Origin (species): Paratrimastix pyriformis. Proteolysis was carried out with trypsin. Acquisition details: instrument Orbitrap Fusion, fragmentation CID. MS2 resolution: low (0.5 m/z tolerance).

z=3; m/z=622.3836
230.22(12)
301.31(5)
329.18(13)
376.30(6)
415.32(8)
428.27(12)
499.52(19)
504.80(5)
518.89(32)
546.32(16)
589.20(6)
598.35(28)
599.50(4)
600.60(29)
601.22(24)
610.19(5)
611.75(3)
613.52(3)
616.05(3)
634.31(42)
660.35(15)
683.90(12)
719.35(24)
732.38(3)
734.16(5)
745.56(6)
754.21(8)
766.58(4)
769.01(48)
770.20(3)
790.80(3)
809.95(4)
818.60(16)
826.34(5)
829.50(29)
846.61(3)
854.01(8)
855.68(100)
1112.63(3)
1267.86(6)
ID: (+229.16)-VVAVPAGGRPGEGLK(+229.16) 0.99
Modified residues: a TMT 6/10/11-plex tag on the N-terminus and a TMT 6/10/11-plex tag on K15 | Elemental formula: C78[13C]8H147N21[15N]2O22 | Mass error: -0.6 ppm | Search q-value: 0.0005 | Taxon: Paratrimastix pyriformis | Order not shown by the fragments: P5-A6, G7-R9, G11-E12, G13-L14
Identified fragments:
230.22(12) unassigned
301.31(5) a1+
329.18(13) b1+
376.30(6) y1+
415.32(8) y6++
428.27(12) b2+
499.52(19) b3+
504.80(5) unassigned
518.89(32) b9++
546.32(16) y3+
589.20(6) unassigned
598.35(28) b4+
599.50(4) b4+ M+1
600.60(29) unassigned
601.22(24) unassigned
610.19(5) unassigned
611.75(3) unassigned
613.52(3) unassigned
616.05(3) unassigned
634.31(42) y11++
660.35(15) b12++
683.90(12) y12++
719.35(24) y13++
732.38(3) y5+
734.16(5) unassigned
745.56(6) b14++
754.21(8) unassigned
766.58(4) b6+
769.01(48) y14++
770.20(3) unassigned
790.80(3) unassigned
809.95(4) unassigned
818.60(16) unassigned
826.34(5) unassigned
829.50(29) y6+
846.61(3) unassigned
854.01(8) unassigned
855.68(100) unassigned
1112.63(3) unassigned
1267.86(6) y11+